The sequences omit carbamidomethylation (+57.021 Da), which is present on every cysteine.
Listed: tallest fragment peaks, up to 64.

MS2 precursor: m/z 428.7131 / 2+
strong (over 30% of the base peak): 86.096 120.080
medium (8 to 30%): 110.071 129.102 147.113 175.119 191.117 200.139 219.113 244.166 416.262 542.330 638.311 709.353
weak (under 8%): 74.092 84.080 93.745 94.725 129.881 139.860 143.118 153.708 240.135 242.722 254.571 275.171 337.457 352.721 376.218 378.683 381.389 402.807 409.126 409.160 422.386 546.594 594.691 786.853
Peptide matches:
  FAFDTQK, firm, 98%
Mods: none | Molecular formula: C40H57N9O12 | Stretches of unproven order: F3-D4
Fragment annotation:
* 147.113 = y1 +K
* 275.171 = y2 +Q
* 376.218 = y3 +T
* 638.311 = y5 +FD
* 709.353 = y6 +A
* 219.113 = b2 +FA
* 129.102 = y1-18
* 191.117 = a2
* 84.080 = immonium K-17
* 120.080 = immonium F

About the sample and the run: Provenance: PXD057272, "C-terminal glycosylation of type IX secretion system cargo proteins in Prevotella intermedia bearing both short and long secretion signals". The sample is from Prevotella intermedia ATCC 25611 = DSM 20706. Sample details: strain: ATCC 25611; medium: brain-heart infusion and tryptic soy broth with hemin, vitamin K and cysteine; time: 24 h growth. Peptides were generated by digestion with trypsin. MS/MS acquired on Orbitrap Fusion Lumos.